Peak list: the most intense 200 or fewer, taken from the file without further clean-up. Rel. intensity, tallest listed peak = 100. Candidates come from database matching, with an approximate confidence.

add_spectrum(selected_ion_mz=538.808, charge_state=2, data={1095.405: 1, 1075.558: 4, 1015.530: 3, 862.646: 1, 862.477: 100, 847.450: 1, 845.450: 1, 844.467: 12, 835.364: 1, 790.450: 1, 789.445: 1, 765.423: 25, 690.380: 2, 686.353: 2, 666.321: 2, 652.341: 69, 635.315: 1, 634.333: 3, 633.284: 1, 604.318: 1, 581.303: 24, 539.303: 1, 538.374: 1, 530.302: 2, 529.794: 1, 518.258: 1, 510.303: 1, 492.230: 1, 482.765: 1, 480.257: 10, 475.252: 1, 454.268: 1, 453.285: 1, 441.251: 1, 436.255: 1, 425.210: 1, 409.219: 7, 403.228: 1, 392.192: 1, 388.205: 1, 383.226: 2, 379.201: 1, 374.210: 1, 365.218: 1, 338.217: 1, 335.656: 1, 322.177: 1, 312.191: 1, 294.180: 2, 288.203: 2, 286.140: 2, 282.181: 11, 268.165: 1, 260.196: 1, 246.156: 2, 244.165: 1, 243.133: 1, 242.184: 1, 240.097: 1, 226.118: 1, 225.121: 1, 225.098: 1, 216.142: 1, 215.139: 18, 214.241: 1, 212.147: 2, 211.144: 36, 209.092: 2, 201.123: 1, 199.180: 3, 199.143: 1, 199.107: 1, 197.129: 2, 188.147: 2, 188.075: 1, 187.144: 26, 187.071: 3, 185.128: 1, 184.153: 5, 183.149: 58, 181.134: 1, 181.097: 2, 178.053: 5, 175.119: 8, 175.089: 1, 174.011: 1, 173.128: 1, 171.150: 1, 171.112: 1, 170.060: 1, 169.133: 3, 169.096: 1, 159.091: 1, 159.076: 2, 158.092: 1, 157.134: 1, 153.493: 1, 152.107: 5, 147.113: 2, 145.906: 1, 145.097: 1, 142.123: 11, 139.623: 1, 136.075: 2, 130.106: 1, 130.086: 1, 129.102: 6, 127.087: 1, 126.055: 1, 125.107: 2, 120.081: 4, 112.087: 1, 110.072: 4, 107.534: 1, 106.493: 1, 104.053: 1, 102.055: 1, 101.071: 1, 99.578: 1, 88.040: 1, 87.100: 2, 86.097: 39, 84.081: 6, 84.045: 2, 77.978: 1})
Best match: LTPLATAYAR
Assignment confidence: almost certain
Molecular formula: C49H81N13O14
Calculated mass: 1075.6026 Da
Intensity explained: 81%
Bonds covered: 8 of 9
Species: Nematostella vectensis
Neutral mass: 1075.601 Da
Stretches of unproven order: L1-T2
Peak assignments: y8 = 862.477, y6 = 652.341, internal PL-CO = 183.149, imm(L/I) = 86.097, internal PL = 211.144, a2 = 187.144, y7 = 765.423, y5 = 581.303, b2 = 215.139, y8-H2O = 844.467, internal PLA = 282.181, y4 = 480.257, y1 = 175.119, y3 = 409.219, internal PL-CO iso1 = 184.153, y6-H2O = 634.333, internal PL iso1 = 212.147, internal TPLA = 383.226, internal TP-H2O = 181.097, b3-H2O = 294.180, a2 iso1 = 188.147, y2 = 246.156, b2-H2O = 197.129, imm(Y) = 136.075, imm(L/I) iso1 = 87.100, internal TP-CO = 171.112, y1-NH3 = 158.092, b2 iso1 = 216.142, b3 = 312.191, y6-NH3 = 635.315, internal TP = 199.107, y8-NH3 = 845.450, internal LA = 185.128, imm(R-NH3) = 112.087, y7-H2O++ = 374.210, y3-NH3 = 392.192, internal LA-CO = 157.134, internal PLATA = 454.268

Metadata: The sample is from Nematostella vectensis. The protease used was trypsin. Data acquired on Q Exactive. Fragment m/z values are singly charged equivalents where a charge could be assigned, and as recorded otherwise.